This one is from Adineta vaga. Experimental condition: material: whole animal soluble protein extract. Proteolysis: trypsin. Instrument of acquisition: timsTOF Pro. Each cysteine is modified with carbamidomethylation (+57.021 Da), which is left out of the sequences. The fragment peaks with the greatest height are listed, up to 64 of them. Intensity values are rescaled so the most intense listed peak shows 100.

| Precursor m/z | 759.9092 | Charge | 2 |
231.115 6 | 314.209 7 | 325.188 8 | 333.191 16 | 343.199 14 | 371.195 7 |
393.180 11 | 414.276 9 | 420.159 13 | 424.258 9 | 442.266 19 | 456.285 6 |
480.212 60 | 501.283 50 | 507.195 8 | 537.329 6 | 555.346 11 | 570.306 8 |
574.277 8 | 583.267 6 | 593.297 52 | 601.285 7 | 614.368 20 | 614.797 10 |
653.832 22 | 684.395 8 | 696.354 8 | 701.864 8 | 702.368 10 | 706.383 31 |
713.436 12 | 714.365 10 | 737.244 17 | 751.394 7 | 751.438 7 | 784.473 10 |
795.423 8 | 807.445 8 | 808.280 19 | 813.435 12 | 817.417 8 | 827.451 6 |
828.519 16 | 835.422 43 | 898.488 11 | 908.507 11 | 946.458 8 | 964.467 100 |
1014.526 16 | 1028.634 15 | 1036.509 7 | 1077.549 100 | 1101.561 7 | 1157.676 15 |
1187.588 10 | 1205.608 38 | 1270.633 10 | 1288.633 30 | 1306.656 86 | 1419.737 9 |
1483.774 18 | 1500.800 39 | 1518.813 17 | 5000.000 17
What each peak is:
- 393.180: y3
- 480.212: y4
- 593.297: y5
- 706.383: y6
- 835.422: y7
- 964.467: y8
- 1077.549: y9
- 1205.608: y10
- 1306.656: y11
- 653.832: y11 2+
- 1419.737: y12
- 314.209: b3
- 442.266: b4
- 555.346: b5
- 684.395: b6
- 813.435: b7
- 817.417: y7-H2O
- 946.458: y8-H2O
- 1187.588: y10-H2O
- 701.864: y12-NH3 2+
- 424.258: b4-H2O
- 795.423: b7-H2O
- 908.507: b8-H2O
- 751.394: precursor-NH3 2+
- 1518.813: precursor
- 325.188: internal-LTQ-H2O
- 343.199: internal-LTQ
- 371.195: internal-QLE
- 456.285: internal-LTQL
- 702.368: y12-NH3 2+ 13C
Top hit: VLTQLEELLSDMK
Certainty: very high, 99%
Modifications: none | Elemental formula: C66H115N15O23S | Share of listed intensity explained: 61% | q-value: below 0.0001 | Order not fixed by the main ion series: D11-K13